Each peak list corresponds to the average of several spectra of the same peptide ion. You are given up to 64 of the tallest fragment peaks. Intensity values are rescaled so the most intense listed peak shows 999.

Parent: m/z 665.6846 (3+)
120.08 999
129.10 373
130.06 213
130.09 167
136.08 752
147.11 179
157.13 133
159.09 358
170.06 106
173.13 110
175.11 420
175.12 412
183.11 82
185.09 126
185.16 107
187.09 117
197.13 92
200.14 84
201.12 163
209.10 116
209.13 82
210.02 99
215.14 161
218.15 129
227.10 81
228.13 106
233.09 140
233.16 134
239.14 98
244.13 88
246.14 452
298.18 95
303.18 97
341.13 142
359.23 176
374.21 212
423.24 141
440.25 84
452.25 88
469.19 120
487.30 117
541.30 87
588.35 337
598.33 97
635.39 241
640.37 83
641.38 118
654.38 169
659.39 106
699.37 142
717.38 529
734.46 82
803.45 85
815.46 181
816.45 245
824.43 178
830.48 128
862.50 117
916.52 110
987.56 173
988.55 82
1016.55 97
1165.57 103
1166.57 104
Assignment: KSTAESIVYS(+27.99)ALETLAQR, 65%; alternatively KS(+27.99)TAESIVYSALETLAQR, 20%; alternatively K(+27.99)STAESIVYSALETLAQR, 5%
The site of the modification is ambiguous.
Protein: Small ribosomal subunit protein uS7 (rpsG, P02359)
Fragment ions for the leading candidate: 175.12 (y1 +R); 303.18 (y2 +Q); 374.21 (y3 +A); 487.30 (y4 +L); 588.35 (y5 +T); 830.48 (y7 +LE); 1016.55 (y9 +S(+27.99)A); 159.09 (b3++ +KST); 717.38 (b7); 816.45 (b8 +V); 1165.57 (b11 +YS(+27.99)A); 699.37 (b7-H2O); 136.08 (imm Y); 1166.57 (b11 iso1)

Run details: Source organism: Escherichia coli. Frag. method: HCD.